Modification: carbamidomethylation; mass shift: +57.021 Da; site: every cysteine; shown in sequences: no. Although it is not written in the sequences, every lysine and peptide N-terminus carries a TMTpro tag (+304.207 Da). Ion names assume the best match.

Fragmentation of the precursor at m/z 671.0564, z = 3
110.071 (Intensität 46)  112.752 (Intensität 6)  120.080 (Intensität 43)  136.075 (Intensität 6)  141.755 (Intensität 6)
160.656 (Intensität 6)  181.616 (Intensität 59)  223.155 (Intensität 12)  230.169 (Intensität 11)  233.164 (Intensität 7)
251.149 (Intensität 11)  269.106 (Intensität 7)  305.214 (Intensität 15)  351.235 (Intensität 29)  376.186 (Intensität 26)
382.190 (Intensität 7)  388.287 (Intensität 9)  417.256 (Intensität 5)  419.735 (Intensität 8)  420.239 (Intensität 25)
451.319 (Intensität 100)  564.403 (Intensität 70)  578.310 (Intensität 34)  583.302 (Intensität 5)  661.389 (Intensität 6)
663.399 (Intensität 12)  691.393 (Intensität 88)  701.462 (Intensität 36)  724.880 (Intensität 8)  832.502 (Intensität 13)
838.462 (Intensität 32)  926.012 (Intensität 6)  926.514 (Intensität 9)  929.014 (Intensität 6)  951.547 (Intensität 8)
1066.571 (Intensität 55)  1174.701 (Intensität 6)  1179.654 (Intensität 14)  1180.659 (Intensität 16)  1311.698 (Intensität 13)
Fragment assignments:
451.319: y1 +K
564.403: y2 +L
701.462: y3 +H
351.235: y3^2
832.502: y4 +M
420.239: b1 +D
578.310: b3 +TG
691.393: b4 +I
838.462: b5 +F
951.547: b6 +L
1066.571: b7 +D
1179.654: b8 +L
663.399: a4
223.155: internal HL-CO
251.149: internal HL
269.106: internal MH
376.186: internal FLD
382.190: internal LMH
110.071: H immonium
120.080: F immonium
305.214: whole tag
1180.659: b8 13C
Peptide call: DTGIFLDLMHLK 99%
Molecular formula: C80[13C]14H153N17[15N]4O24S
Theoretical neutral mass: 2010.1469 Da
Bonds covered: 10 of 11
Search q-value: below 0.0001
Protein's organism: Homo sapiens
Order not fixed by the main ion series: T2-G3

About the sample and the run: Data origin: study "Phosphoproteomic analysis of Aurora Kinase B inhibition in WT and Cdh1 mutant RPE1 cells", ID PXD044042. The sample comes from Homo sapiens. Sample conditions: strain: RPE1; material: cells; tmt mix: wild type and Cdh1 mutant, barasertib and untreated. Cleaved with trypsin. Run on Orbitrap Eclipse, fragmented with HCD.